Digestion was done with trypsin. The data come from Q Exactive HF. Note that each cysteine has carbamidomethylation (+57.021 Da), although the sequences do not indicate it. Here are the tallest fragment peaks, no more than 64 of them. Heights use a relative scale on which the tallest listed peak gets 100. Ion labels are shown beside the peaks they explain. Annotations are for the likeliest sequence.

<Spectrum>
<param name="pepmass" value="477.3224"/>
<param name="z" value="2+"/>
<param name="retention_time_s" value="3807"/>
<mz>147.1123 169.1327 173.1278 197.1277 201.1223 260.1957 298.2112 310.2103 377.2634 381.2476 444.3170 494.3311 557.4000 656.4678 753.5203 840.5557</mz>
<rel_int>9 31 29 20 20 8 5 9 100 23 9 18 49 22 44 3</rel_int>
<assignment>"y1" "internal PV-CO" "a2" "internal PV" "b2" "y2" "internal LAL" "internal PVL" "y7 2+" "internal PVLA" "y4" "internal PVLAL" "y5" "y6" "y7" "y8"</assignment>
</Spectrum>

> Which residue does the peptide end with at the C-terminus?
K (lysine).

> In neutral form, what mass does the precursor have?
Computed: 952.630 Da. Method: (m/z − 1.00728) × 2.

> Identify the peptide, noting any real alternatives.
LSPVLALIK
Match probability: 99%

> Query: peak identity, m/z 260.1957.
The m/z 260.1957 peak is y2, meaning the last 2 residues (IK), charge 1+.

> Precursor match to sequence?
The mass error is -1.9 ppm, as the calculated m/z is 477.3233.

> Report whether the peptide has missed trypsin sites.
Count: 0.

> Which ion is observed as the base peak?
Ion y7 2+ is the peak at m/z 377.2634: the last 7 residues (PVLALIK), charge 2+.